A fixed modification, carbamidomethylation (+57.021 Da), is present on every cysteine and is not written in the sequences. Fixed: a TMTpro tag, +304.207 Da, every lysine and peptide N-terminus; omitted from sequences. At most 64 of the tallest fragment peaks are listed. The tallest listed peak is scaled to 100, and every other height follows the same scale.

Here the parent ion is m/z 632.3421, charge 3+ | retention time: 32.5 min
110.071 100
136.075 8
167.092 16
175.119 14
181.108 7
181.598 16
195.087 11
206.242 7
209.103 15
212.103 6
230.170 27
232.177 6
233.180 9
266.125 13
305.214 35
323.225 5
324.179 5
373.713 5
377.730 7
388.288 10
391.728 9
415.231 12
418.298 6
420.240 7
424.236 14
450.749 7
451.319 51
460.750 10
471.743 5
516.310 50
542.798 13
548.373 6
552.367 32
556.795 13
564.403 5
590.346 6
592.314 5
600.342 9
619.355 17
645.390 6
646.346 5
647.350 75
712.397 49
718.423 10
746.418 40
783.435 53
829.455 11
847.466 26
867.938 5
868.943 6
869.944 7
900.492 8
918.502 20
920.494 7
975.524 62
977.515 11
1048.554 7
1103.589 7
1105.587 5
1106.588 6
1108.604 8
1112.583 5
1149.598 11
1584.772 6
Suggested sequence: PNMVTAGHACTK
Probability: 0.99
Elemental formula: C68[13C]14H137N19[15N]4O23S2; Theoretical neutral mass: 1894.0050 Da; Precursor mass error: -0.3 ppm; Intensity explained: 73%; Cleavages seen: 10 of 11; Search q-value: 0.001; Protein match: Fructose-bisphosphate aldolase B (Aldob, Q91Y97); Protein's organism: Mus musculus
Fragment annotation:
110.071: immonium H
167.092: internal GH-CO
181.108: internal HA-CO
195.087: internal GH
209.103: internal HA
266.125: internal AGH
305.214: intact tag
451.319: y1
460.750: y5++
516.310: b2
552.367: y2
556.795: b8++
592.314: b9++
619.355: a3
647.350: b3
712.397: y3
718.423: a4
746.418: b4
783.435: y4
829.455: b5-H2O
847.466: b5
900.492: b6-H2O
918.502: b6
920.494: y5
975.524: b7
977.515: y6
1048.554: y7
1112.583: b8
1149.598: y8

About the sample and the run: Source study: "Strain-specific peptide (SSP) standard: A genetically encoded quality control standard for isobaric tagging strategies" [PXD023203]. The sample analysed here came from Mus musculus. Mouse liver proteins digested with trypsin, peptides labelled with TMTpro 16-plex, pooled 1:1 across channels, C18 SPE; Orbitrap Eclipse LC-MS with hrMS2, SPS-MS3 or RTS-MS3 acquisition, with or without FAIMS. Conditions of this sample: material: liver; mixed channels: liver from 8 mouse strains (129S1/SvImJ, A/J, C57BL/6J, CAST/EiJ, NOD/ShiLtJ, NZO/HlLtJ, PWK/PhJ, WSB/EiJ). Enzyme used for proteolysis: trypsin. Instrument and fragmentation method: Orbitrap Eclipse, HCD.